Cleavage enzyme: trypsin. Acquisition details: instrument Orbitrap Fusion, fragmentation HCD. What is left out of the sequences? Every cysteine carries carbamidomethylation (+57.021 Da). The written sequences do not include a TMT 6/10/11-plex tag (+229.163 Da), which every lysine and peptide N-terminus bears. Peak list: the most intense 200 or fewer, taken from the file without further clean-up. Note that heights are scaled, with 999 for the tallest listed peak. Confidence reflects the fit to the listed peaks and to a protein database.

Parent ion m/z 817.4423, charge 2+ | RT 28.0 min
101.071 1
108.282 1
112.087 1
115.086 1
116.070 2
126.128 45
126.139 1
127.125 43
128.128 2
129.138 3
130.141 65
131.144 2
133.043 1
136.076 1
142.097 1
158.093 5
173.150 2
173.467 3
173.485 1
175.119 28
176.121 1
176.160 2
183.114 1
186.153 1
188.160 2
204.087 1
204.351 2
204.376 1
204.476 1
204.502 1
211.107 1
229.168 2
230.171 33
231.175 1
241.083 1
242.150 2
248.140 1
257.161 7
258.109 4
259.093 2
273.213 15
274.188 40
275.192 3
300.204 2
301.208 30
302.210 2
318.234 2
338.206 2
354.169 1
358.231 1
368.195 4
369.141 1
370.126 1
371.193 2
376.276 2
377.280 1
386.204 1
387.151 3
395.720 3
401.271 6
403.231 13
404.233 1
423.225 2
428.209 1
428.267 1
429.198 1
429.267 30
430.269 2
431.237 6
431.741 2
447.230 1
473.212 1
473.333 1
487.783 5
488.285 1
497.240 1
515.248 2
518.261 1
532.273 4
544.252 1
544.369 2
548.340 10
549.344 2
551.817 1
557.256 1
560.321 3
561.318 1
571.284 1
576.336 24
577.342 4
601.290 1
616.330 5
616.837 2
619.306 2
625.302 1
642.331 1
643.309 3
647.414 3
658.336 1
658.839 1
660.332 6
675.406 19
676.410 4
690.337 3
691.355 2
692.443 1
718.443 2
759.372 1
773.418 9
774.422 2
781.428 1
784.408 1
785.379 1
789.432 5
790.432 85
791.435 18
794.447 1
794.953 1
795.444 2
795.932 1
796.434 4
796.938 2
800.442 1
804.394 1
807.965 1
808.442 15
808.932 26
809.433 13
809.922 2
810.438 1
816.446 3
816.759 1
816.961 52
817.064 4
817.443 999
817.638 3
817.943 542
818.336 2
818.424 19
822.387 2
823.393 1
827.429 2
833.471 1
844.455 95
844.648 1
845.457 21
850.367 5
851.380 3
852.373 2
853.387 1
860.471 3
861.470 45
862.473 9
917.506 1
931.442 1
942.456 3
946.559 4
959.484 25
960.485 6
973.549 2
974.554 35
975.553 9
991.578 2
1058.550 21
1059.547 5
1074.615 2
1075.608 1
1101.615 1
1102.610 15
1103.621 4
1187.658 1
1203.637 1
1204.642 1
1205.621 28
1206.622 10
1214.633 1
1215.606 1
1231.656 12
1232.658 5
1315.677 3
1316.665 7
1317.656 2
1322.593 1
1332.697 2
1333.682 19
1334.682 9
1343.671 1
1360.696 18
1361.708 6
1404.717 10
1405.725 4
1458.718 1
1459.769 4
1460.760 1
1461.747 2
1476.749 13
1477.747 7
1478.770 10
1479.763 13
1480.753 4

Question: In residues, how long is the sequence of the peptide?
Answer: 12 residues in total.

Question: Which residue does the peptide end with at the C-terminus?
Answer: Arginine, written R.

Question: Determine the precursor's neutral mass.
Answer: 1632.870 Da = 2 × (m/z − 1.00728).

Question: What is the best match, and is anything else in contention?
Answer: AQFVDALQEEVR, 99%

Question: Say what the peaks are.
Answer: 817.443 -> p^2 | 817.943 -> p^2 iso1 | 844.455 -> y7 | 790.432 -> b5 | 130.141 -> reporter | 126.128 -> reporter | 861.470 -> b6 | 127.125 -> reporter | 274.188 -> y2 | 974.554 -> b7 | 230.171 -> whole tag | 301.208 -> b1 | 429.267 -> b2 | 175.119 -> y1 | 1205.621 -> y10 | 808.932 -> p-NH3^2 | 959.484 -> y8 | 576.336 -> b3 | 1058.550 -> y9 | 845.457 -> y7 iso1 | 675.406 -> b4 | 1333.682 -> y11 | 791.435 -> b5 iso1 | 1360.696 -> b10 | 808.442 -> p-H2O^2 | 273.213 -> a1 | 1102.610 -> b8 | 403.231 -> y3 | 809.433 -> p-NH3^2 iso1 | 1231.656 -> b9 | 1206.622 -> y10 iso1 | 548.340 -> a3 | 1334.682 -> y11 iso1 | 862.473 -> b6 iso1 | 975.553 -> b7 iso1 | 773.418 -> y6 | 257.161 -> y2-NH3 | 660.332 -> y5 | 401.271 -> a2 | 1361.708 -> b10 iso1 | 960.485 -> y8 iso1 | 1059.547 -> y9 iso1 | 158.093 -> y1-NH3 | 1232.658 -> b9 iso1 | 532.273 -> y4 | 1103.621 -> b8 iso1 | 258.109 -> internal QE | 676.410 -> b4 iso1 | 1459.769 -> b11 | 946.559 -> a7 | 577.342 -> b3 iso1 | 387.151 -> internal QEE | 643.309 -> y5-NH3 | 647.414 -> a4 | 1315.677 -> y11-H2O | 129.138 -> reporter | 942.456 -> y8-NH3 | 275.192 -> y2 iso1 | 242.150 -> internal LQ | 515.248 -> y4-NH3 | 1332.697 -> a10 | 1074.615 -> a8 | 259.093 -> internal EE | 430.269 -> b2 iso1 | 131.144 -> reporter | 774.422 -> y6 iso1 | 549.344 -> a3 iso1 | 827.429 -> y7-NH3 | 128.128 -> reporter | 302.210 -> b1 iso1 | 371.193 -> internal LQE | 386.204 -> y3-NH3 | 241.083 -> internal EE-H2O | 404.233 -> y3 iso1 | 1343.671 -> b10-NH3 | 101.071 -> Imm-Q | 112.087 -> Imm-R-NH3 | 833.471 -> a6 | 658.839 -> y11-H2O^2 iso1 | 369.141 -> internal QEE-H2O | 231.175 -> whole tag iso1 | 658.336 -> y11-H2O^2 | 1214.633 -> b9-NH3 | 176.121 -> y1 iso1

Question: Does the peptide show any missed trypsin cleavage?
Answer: None were missed.

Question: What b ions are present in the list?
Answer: b1, b2, b3, b4, b5, b6, b7, b8, b9, b10 and b11.

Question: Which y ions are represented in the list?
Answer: y1, y2, y3, y4, y5, y6, y7, y8, y9, y10 and y11.

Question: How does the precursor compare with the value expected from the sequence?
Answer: We calculate m/z 817.4410, so the error is +1.6 ppm.